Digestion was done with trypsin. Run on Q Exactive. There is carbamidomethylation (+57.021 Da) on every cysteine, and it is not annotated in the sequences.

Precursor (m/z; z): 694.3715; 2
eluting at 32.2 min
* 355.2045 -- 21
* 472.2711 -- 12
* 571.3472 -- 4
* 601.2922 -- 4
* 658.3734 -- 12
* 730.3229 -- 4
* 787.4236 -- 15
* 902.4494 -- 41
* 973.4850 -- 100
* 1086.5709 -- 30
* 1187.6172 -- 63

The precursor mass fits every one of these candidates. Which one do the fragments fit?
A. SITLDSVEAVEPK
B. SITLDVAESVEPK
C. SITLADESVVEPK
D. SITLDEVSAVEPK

Answer: C

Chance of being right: 99%
Marked peaks:
y9 973.49
y11 1187.62
y8 902.45
y10 1086.57
y7 787.42
y6 658.37
y5 571.35